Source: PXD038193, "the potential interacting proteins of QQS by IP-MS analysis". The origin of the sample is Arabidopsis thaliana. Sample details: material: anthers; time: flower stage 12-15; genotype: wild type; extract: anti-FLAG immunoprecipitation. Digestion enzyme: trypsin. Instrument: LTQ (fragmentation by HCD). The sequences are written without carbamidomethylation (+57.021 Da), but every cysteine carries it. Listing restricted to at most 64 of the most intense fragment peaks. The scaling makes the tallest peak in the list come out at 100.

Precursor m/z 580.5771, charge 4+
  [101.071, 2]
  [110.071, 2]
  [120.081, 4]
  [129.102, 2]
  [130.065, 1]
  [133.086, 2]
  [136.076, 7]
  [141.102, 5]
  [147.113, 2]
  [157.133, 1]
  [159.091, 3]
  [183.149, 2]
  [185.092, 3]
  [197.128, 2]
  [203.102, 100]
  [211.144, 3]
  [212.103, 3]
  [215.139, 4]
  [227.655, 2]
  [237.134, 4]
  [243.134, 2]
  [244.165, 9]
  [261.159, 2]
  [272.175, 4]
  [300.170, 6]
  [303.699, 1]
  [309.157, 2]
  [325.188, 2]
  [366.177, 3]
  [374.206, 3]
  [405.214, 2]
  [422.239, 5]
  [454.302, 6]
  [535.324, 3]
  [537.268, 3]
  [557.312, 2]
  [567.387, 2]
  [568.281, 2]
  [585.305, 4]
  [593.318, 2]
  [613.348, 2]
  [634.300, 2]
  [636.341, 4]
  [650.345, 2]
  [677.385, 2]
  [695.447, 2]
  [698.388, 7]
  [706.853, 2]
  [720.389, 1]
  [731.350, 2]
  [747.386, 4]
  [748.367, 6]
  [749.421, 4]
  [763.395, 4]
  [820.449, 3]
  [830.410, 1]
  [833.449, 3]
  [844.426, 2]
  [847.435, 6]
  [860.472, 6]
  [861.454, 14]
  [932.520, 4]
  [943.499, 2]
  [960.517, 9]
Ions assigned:
101.071: imm Q
110.071: imm H
129.102: y1-H2O+
147.113: y1+
227.655: y4++
237.134: b2+
244.165: y2+
366.177: b3+
454.302: y4+
567.387: y5+
695.447: y6+
706.853: b13++
763.395: b14++
Candidate: VHELNSNPDVHGILVQLPLPK
Conf.: 90%
Monoisotopic mass: 2318.2747 Da; Mass error: +2.0 ppm; Share of listed intensity explained: 13%; Bonds covered: 9 of 20